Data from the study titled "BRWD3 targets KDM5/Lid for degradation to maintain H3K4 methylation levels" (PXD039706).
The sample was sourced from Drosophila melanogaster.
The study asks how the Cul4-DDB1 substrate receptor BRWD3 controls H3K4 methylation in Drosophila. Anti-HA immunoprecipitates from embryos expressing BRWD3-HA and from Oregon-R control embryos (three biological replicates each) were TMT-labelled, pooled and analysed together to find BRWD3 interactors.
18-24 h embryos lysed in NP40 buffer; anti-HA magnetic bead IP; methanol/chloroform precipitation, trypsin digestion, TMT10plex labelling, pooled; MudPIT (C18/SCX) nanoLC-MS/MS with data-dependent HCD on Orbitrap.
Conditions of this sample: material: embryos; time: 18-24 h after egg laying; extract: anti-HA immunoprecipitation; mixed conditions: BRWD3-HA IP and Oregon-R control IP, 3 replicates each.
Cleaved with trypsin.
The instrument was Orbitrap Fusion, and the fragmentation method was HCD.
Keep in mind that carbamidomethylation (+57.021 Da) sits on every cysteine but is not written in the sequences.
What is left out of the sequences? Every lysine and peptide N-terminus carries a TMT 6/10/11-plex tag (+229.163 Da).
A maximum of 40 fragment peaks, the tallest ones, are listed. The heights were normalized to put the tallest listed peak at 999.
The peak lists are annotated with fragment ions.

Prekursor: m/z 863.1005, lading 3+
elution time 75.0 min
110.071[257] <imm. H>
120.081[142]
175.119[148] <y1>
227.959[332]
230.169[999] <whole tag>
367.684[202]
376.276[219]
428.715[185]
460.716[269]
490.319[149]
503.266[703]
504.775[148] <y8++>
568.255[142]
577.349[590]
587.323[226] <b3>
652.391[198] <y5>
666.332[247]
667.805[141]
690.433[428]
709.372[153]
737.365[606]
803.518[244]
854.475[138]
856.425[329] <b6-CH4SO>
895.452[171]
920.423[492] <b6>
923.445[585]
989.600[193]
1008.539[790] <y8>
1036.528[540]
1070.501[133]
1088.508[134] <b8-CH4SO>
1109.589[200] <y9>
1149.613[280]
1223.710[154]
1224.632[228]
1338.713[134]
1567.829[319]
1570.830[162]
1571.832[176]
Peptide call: IEDM(ox)ADMTVLNTPCVLHNLR (90%)
Modified residues: oxidation on M4; Elemental formula: C106[13C]4H184N29[15N]O35S3; Residues the ladder does not order: I1-D3, M4-D6, M7-N11, P13-V15, L16-L19